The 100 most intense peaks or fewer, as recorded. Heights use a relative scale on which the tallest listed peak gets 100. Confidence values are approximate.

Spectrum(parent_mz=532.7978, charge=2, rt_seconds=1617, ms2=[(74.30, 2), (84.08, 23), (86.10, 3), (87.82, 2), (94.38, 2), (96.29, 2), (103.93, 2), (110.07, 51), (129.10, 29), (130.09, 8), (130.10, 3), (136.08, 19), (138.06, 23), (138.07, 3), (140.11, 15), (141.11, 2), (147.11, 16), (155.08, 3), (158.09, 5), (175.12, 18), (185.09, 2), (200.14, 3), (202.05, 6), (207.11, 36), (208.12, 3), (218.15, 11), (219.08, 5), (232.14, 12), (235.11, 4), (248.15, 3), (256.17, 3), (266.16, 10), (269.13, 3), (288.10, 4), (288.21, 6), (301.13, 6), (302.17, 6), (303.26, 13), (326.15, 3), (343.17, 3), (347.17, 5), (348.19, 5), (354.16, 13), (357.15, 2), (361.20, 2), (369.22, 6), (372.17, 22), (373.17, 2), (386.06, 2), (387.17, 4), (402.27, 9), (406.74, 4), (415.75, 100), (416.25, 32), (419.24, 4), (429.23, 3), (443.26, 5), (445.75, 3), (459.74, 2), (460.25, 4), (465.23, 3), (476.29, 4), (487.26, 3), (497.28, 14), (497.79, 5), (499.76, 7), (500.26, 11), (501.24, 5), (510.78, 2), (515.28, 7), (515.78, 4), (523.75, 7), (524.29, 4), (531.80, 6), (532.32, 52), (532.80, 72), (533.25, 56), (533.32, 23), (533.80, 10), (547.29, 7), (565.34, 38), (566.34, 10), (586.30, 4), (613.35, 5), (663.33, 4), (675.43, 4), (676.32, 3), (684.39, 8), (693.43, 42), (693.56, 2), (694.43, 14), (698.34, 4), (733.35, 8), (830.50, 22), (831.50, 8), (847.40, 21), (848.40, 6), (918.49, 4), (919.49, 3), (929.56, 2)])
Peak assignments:
  147.11 y1 +K
  218.15 y2 +A
  402.27 y3 +K(prop)
  565.34 y4 +Y
  693.43 y5 +K
  830.50 y6 +H
  415.75 y6^2
  497.28 y7^2 +Y
  235.11 b2 +AY
  372.17 b3 +H
  500.26 b4 +K
  663.33 b5 +Y
  918.49 b7 +K(prop)A
  459.74 b7^2
  129.10 y1-18
  130.09 y1-17
  200.14 y2-18
  354.16 b3-18
  207.11 a2
  532.80 precursor^2
  256.17 int. K(prop)A
  266.16 int. HK
  301.13 int. YH
  348.19 int. YK(prop)
  429.23 int. YHK
  476.29 int. KYK(prop)
  613.35 int. HKYK(prop)
  84.08 imm(K-17)
  110.07 imm(H)
  136.08 imm(Y)
  208.12 a2 isotope
  373.17 b3 isotope
  416.25 y6^2 isotope
  497.79 y7^2 isotope
  566.34 y4 isotope
  694.43 y5 isotope
  831.50 y6 isotope
  919.49 b7 isotope
Best match: AYHKYK(prop)AK, 90%
PTMs: propionylation on K6; Theoretical neutral mass: 1063.5815 Da; Precursor mass error: -0.4 ppm; Explained intensity: 60%; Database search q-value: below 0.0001; Protein match: Large ribosomal subunit protein uL2 (RPL8, P62917); Position in protein: 185-192; Observed mass: 1063.581 Da

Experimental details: The sample was sourced from Homo sapiens. The sample: strain: U2OS; material: cells (histone gel bands from total extract). Proteolysis: trypsin. The peptide ions were fragmented by HCD; the mass spectrometer was Q Exactive HF.